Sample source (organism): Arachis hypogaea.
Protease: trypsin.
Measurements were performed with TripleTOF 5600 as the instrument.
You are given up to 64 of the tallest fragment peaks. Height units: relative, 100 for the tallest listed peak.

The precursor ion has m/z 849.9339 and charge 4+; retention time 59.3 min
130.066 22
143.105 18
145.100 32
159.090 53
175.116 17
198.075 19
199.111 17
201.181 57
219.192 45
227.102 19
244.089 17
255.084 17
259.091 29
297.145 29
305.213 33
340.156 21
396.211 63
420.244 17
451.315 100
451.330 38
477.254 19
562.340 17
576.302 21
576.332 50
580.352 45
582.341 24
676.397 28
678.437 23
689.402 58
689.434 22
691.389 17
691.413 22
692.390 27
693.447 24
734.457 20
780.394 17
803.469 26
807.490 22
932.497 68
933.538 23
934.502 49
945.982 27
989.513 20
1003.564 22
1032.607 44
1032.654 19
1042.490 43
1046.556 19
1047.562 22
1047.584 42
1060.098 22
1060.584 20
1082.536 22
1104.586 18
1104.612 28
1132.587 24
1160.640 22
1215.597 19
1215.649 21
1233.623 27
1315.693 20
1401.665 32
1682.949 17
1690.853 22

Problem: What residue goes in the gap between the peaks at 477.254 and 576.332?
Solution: The separation is 99.078, consistent with valine (V) at residue mass 99.068.

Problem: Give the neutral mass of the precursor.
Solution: 3395.706 Da, found by subtracting 1.00728 from the m/z and multiplying the difference by 4.

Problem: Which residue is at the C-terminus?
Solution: Lysine (K)

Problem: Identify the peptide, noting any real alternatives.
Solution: (+304.21)-DGVLNEAETWSSLLLDGLHSDEEMK(+304.21)
Confidence: near certain
Runners-up: none

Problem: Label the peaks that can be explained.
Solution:
- 451.32: y1
- 1042.49: y6
- 1690.85: y12
- 945.98: y14^2
- 989.51: y15^2
- 1082.54: y16^2
- 420.24: b1
- 477.25: b2
- 576.33: b3
- 689.40: b4
- 803.47: b5
- 932.50: b6
- 1132.59: b8
- 1233.62: b9
- 780.39: y11-18^2
- 1215.60: b9-18
- 1104.59: a8
- 159.09: imm W
- 305.21: tag ion

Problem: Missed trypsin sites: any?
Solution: There are none.

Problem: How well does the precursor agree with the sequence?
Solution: By calculation the m/z is 849.9327, which means an error of +1.4 ppm.

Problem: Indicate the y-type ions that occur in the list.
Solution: y1, y6, y12, y14, y15 and y16.